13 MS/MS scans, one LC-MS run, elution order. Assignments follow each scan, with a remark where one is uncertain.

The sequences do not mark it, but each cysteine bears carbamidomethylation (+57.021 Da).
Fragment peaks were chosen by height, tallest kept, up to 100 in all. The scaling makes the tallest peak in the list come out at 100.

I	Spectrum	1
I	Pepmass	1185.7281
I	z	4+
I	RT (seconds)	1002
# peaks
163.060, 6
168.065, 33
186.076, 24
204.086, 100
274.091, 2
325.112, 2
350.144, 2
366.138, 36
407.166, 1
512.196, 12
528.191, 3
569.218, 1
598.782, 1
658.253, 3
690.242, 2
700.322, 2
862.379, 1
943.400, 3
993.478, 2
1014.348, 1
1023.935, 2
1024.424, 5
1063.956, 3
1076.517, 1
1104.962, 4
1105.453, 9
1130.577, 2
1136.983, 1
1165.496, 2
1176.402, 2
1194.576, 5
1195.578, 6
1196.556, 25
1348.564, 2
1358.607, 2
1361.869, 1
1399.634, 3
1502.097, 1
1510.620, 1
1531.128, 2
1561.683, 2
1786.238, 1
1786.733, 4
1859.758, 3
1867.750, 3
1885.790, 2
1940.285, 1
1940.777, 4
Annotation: no ion series assigned
Match: unknown
Precursor neutral mass: 4738.883 Da

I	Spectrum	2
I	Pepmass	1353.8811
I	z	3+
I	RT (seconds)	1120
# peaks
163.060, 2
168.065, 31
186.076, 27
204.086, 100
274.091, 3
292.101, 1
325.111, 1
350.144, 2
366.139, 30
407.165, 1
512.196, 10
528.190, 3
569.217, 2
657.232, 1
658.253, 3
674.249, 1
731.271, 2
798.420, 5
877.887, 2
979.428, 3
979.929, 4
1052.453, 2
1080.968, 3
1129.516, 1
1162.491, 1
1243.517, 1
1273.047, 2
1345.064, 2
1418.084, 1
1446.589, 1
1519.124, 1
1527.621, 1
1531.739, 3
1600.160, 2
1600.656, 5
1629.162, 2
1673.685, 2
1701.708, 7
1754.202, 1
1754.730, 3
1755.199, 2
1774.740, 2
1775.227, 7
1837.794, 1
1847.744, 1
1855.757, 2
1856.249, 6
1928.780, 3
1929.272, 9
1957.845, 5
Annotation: no ion series assigned
Match: unknown
Precursor neutral mass: 4058.621 Da

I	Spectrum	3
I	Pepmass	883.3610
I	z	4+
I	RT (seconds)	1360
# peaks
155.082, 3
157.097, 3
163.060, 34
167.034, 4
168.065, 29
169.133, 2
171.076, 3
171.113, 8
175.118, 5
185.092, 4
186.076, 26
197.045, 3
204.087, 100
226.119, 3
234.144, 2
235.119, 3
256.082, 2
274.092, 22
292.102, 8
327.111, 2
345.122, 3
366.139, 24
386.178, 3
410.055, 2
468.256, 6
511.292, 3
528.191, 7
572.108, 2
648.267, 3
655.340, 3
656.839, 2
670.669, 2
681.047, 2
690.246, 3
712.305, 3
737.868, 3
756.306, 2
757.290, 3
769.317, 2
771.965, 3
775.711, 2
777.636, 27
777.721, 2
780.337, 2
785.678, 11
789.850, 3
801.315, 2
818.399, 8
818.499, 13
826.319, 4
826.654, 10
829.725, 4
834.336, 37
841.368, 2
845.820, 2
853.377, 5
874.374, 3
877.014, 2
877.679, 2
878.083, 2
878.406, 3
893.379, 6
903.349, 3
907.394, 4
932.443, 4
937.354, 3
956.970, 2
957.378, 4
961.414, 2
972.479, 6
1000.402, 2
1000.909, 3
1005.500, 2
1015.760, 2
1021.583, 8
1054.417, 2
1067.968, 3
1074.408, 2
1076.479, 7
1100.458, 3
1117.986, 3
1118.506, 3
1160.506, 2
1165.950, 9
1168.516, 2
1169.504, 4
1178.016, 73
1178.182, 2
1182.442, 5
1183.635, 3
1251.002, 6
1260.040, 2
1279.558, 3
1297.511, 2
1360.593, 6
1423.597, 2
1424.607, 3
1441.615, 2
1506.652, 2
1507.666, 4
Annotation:
175.12: y1
386.18: b3
893.38: b8
1182.44: b10
648.27: b11^2
1423.60: b12
712.31: b12^2
769.32: b13^2
853.38: b15^2
168.07: HexNAc-2H2O
186.08: HexNAc-H2O
204.09: HexNAc
366.14: HexHexNAc
528.19: Hex2HexNAc
785.68: Y1^3
907.39: Y3^3
961.41: Y4^3
1076.48: Y0^2
1178.02: Y1^2
1279.56: Y2^2
1360.59: Y3^2
1441.62: Y4^2
1424.61: b12 M+1
Match: RNDAGSYECEIQNPASANR with an N-glycan of about 1378 Da, composition not settled (0.90)
Precursor neutral mass: 3529.415 Da

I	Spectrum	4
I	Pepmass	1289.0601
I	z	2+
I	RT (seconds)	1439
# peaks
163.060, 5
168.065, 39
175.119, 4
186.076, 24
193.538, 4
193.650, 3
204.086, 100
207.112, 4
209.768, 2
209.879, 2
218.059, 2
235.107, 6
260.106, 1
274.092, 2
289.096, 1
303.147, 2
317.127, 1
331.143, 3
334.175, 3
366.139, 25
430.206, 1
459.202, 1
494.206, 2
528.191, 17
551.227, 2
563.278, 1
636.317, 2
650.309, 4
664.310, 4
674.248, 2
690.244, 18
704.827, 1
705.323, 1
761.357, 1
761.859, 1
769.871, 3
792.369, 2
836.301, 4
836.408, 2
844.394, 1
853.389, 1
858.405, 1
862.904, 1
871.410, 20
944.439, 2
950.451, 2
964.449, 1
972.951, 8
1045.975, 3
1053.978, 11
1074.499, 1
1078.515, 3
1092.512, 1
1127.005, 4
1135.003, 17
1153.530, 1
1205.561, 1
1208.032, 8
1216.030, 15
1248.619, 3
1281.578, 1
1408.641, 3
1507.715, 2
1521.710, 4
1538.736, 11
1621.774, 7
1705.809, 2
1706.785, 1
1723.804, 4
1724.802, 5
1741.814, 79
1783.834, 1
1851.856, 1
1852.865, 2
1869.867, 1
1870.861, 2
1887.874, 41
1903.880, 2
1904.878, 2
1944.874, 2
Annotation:
175.12: y1
1205.56: y11
235.11: b2
334.18: b3
494.21: b4
551.23: b5
664.31: b6
792.37: b7
1092.51: b10
430.21: y4-17
858.41: y8-17
1074.50: b10-18
207.11: a2
636.32: a6
168.07: HexNAc-2H2O
186.08: HexNAc-H2O
204.09: HexNAc
366.14: HexHexNAc
528.19: Hex2HexNAc
769.87: Y0^2
871.41: Y1^2
944.44: Y1+Fuc^2
972.95: Y2^2
1045.98: Y2+Fuc^2
1053.98: Y3^2
1135.00: Y4^2
1216.03: Y5^2
1538.74: Y0
1741.81: Y1
1887.87: Y1+Fuc
218.06: CG internal
260.11: VC internal
317.13: VCG internal
331.14: CGI internal
459.20: CGIQ internal
Match: AYVCGIQNSVSAN[Glycan:HexNAc2Hex3Fuc1]R (0.90)
Molecular formula: C103H169N23O51S | Precursor neutral mass: 2576.106 Da | Order not fixed by the main ion series: A1-Y2, N8-V10, S11-N13

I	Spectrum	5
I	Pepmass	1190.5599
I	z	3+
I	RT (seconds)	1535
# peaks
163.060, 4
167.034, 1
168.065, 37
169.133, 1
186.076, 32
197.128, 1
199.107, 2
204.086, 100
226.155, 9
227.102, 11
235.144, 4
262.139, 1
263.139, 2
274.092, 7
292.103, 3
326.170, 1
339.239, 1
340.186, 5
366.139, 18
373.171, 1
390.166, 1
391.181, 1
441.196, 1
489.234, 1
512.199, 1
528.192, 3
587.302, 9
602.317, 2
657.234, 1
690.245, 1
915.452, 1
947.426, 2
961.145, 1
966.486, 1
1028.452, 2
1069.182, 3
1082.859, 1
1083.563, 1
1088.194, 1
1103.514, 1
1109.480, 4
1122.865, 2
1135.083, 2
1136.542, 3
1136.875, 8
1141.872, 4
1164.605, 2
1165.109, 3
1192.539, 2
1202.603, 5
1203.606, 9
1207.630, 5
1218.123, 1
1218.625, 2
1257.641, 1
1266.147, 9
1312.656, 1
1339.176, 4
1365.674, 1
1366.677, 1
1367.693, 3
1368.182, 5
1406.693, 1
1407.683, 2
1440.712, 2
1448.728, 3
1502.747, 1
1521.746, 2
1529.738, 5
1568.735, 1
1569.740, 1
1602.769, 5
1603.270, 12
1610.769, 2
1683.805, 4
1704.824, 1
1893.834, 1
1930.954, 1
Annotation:
262.14: y2
391.18: y3
587.30: y5
263.14: b2
489.23: b4
602.32: b5
373.17: y3-18
235.14: a2
168.07: HexNAc-2H2O
186.08: HexNAc-H2O
204.09: HexNAc
366.14: HexHexNAc
512.20: HexHexNAcFuc
528.19: Hex2HexNAc
1164.61: Y0^2
1266.15: Y1^2
1339.18: Y1+Fuc^2
1367.69: Y2^2
1440.71: Y2+Fuc^2
1529.74: Y4^2
1610.77: Y5^2
169.13: PV-28 internal
197.13: PV internal
199.11: PE-28 internal
226.16: PK internal
227.10: PE internal
326.17: PVE internal
339.24: LPK internal
340.19: PEL internal
390.17: YPE internal
441.20: PVED internal
1165.11: Y0^2 M+1
Match: VYPELPKPSISSNNSKPVEDK, glycosylated (about 1241 Da of glycan, composition uncertain) (0.90)
Precursor neutral mass: 3568.658 Da

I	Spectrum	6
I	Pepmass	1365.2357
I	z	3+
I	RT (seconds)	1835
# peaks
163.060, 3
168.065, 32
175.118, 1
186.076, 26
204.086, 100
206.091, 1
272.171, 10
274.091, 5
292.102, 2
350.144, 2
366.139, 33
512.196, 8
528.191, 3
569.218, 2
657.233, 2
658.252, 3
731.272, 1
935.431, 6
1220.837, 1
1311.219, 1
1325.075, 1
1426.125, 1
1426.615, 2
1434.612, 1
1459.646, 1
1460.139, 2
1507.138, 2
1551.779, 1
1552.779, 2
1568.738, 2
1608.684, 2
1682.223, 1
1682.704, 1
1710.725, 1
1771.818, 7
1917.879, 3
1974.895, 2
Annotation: no ion series assigned
Match: no confident match
Precursor neutral mass: 4092.685 Da

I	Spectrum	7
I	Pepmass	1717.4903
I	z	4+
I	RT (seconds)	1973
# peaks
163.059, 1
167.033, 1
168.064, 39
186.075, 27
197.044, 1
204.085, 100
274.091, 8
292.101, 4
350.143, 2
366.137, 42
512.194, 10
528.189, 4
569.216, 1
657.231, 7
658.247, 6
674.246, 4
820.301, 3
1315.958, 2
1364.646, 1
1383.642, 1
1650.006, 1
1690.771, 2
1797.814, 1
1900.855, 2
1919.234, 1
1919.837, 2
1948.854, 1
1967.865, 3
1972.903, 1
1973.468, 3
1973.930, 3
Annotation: no ion series assigned
Match: unidentified
Precursor neutral mass: 6865.932 Da

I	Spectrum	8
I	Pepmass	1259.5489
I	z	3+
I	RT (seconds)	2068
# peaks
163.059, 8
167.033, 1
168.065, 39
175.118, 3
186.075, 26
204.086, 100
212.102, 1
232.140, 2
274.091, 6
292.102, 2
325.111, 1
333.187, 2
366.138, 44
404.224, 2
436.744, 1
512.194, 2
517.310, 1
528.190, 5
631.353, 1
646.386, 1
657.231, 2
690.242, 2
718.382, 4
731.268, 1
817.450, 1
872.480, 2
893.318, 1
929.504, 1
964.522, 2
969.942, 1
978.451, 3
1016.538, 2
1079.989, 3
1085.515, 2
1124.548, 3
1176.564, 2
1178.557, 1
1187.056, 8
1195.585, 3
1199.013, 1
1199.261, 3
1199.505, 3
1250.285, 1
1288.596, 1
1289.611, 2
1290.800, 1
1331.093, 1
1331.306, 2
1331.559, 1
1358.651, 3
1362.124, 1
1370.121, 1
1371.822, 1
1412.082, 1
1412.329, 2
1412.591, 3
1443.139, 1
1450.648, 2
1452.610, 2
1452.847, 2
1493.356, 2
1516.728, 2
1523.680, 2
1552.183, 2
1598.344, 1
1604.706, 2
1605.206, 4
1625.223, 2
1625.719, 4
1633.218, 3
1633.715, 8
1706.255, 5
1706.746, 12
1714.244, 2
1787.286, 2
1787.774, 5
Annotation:
175.12: y1
232.14: y2
333.19: y3
404.22: y4
517.31: y5
631.35: y6
718.38: y7
817.45: y8
964.52: y9
1124.55: y10
1195.59: y11
1358.65: y12
1516.73: y14
978.45: y18^2
1178.56: y11-17
969.94: y18-17^2
168.07: HexNAc-2H2O
186.08: HexNAc-H2O
204.09: HexNAc
366.14: HexHexNAc
512.19: HexHexNAcFuc
528.19: Hex2HexNAc
1085.52: Y0^2
1187.06: Y1^2
1288.60: Y2^2
1450.65: Y4^2
212.10: PN internal
Match: ITPNNNGTYACFVSNLATGR, glycosylated (about 1607 Da of glycan, composition uncertain) (0.90)
Precursor neutral mass: 3775.625 Da

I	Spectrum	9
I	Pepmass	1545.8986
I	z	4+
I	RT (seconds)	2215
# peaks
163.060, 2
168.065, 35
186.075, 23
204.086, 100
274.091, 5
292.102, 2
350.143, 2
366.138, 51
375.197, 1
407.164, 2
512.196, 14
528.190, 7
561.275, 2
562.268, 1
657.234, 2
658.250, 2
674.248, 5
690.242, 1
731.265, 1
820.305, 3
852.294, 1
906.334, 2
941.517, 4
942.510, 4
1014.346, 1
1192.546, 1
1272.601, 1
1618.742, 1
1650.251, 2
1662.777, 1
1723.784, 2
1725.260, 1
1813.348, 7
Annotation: no ion series assigned
Match: unknown
Precursor neutral mass: 6179.565 Da

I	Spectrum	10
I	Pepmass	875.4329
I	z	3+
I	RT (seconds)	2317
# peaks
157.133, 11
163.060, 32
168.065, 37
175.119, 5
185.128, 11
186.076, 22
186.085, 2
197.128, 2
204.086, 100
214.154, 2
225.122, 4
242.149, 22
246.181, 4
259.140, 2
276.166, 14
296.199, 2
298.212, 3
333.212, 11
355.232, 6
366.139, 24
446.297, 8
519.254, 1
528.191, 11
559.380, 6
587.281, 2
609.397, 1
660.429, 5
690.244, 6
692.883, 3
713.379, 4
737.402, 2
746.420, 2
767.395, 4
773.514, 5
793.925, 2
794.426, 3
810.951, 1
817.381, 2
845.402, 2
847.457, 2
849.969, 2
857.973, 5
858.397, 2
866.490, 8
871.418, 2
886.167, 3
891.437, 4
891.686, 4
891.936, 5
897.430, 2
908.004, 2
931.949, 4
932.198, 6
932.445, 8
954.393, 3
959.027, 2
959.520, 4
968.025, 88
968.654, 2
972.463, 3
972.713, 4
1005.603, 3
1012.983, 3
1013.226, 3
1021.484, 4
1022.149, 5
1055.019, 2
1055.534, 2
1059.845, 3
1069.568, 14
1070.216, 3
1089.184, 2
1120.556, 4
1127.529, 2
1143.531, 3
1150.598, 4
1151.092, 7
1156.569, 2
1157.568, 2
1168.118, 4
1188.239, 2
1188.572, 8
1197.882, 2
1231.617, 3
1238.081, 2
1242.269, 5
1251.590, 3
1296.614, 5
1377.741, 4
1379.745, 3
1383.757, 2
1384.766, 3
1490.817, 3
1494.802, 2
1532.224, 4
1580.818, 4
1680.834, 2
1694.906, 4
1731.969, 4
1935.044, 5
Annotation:
246.18: y2
333.21: y3
446.30: y4
559.38: y5
660.43: y6
773.51: y7
1005.60: y9
1377.74: y13
1490.82: y14
242.15: b2
355.23: b3
737.40: y14-17^2
225.12: b2-17
1156.57: b11-17
214.15: a2
168.07: HexNAc-2H2O
186.08: HexNAc-H2O
204.09: HexNAc
366.14: HexHexNAc
528.19: Hex2HexNAc
713.38: Y2^3
767.40: Y3^3
866.49: Y0^2
968.03: Y1^2
1069.57: Y2^2
1150.60: Y3^2
1231.62: Y4^2
1731.97: Y0
1935.04: Y1
1151.09: Y3^2 M+1
1157.57: b11-17 M+1
Match: LQLSNGN[Glycan:HexNAc2Hex3]MTLTLLSVK (0.90)
Molecular formula: C109H190N22O49S | Precursor neutral mass: 2623.277 Da | Order not fixed by the main ion series: L1-Q2, S4-N7, M8-T9, V15-K16

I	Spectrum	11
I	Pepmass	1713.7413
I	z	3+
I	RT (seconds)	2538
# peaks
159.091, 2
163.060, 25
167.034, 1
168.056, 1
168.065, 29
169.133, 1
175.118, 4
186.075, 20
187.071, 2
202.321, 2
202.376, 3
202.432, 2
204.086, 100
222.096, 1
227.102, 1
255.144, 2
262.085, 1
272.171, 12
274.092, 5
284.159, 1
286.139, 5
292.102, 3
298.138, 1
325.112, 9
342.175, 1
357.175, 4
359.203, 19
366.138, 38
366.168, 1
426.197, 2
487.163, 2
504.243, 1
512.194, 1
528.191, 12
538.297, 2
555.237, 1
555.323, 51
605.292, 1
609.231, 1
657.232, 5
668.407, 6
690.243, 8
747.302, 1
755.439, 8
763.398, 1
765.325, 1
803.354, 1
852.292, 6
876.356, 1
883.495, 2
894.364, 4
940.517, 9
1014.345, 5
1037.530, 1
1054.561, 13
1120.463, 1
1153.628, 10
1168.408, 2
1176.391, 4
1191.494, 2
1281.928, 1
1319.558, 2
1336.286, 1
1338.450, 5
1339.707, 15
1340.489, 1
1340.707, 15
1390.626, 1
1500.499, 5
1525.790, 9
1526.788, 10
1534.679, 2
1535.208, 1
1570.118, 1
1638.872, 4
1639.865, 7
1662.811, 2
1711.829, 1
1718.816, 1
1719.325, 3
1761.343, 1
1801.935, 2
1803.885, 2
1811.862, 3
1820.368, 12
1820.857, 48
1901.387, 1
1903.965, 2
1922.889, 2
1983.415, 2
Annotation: no ion series assigned
Match: no peptide assigned
Precursor neutral mass: 5138.202 Da

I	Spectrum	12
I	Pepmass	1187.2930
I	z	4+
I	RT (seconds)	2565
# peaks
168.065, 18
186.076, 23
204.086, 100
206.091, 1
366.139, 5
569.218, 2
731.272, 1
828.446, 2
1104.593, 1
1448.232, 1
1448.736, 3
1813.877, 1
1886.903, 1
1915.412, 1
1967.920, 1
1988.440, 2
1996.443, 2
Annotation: no ion series assigned
Match: unassigned
Precursor neutral mass: 4745.143 Da

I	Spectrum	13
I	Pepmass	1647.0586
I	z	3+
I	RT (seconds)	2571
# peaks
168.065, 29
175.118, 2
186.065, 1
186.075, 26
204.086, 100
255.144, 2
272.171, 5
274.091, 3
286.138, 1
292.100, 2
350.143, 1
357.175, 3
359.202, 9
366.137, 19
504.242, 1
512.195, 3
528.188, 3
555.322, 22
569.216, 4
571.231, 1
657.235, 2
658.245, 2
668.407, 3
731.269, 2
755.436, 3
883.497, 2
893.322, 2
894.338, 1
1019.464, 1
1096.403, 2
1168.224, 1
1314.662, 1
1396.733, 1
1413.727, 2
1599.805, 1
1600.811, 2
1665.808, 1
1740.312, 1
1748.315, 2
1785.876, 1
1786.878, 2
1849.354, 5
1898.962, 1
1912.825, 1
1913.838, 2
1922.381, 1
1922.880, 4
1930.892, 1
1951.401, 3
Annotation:
175.12: y1
272.17: y2
359.20: y3
555.32: y5
668.41: y6
755.44: y7
883.50: y8
1396.73: y12
286.14: b3
357.18: b4
504.24: b5
1912.83: b17
255.14: y2-17
168.07: HexNAc-2H2O
186.08: HexNAc-H2O
204.09: HexNAc
366.14: HexHexNAc
512.20: HexHexNAcFuc
528.19: Hex2HexNAc
1849.35: Y1^2
1922.38: Y1+Fuc^2
571.23: PETQD internal
1913.84: b17 M+1
1922.88: Y1+Fuc^2 M+1
Match: DAVAFTCEPETQDATYLWWVNNQSLPVSPR with an N-glycan of about 1445 Da, composition not settled (0.90)
Precursor neutral mass: 4938.154 Da

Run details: Protein digestion was performed with trypsin. MS/MS fragmentation: HCD.